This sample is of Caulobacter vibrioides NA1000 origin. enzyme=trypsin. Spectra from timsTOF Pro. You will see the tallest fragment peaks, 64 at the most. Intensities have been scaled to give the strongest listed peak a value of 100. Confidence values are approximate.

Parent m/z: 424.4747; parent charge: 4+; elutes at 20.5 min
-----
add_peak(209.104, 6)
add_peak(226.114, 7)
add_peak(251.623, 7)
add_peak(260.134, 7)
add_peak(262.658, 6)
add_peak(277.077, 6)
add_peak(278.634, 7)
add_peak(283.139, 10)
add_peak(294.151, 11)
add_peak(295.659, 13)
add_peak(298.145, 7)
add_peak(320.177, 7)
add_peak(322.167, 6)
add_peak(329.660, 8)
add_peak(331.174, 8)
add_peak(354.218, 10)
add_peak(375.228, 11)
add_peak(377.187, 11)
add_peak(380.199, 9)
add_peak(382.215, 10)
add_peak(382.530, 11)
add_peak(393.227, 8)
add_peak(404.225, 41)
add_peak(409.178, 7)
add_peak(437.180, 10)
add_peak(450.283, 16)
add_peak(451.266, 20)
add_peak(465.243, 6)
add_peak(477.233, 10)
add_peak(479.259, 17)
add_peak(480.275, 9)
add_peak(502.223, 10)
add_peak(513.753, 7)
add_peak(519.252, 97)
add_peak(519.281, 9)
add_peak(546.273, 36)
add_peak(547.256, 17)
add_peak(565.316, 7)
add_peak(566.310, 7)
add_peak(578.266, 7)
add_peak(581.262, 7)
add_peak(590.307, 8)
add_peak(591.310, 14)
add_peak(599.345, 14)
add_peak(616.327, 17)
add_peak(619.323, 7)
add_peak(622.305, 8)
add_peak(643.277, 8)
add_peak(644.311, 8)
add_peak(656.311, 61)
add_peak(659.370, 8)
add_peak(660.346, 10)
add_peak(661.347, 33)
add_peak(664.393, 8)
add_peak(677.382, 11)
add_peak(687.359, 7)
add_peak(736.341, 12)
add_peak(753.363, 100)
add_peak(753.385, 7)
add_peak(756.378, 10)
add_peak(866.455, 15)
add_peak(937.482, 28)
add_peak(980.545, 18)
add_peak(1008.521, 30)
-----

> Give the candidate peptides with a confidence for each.
APPQGVHAALPHDSAAR
Certainty: high, 99%
Alternative assignments: none found

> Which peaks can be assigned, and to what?
209.104 [HA internal] | 260.134 [y5^2] | 283.139 [PQG internal] | 377.187 [y7^2] | 382.530 [y11^3] | 393.227 [HAAL internal] | 404.225 [y4] | 437.180 [PHDS internal] | 479.259 [PPQGV internal] | 502.223 [y5-NH3] | 519.252 [y5] | 590.307 [PQGVHA internal] | 656.311 [y6] | 687.359 [b7] | 736.341 [y7-NH3] | 753.363 [y7] | 866.455 [y8] | 937.482 [y9] | 1008.521 [y10]

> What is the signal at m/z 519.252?
m/z 519.252: y5, the last 5 residues (DSAAR), charge 1+.

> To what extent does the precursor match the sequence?
Computed m/z 424.4735, giving +2.9 ppm error.

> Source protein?
Xanthine dehydrogenase large subunit (CCNA_02701, A0A0H3CAI4), residues 12 to 28.

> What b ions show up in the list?
b7.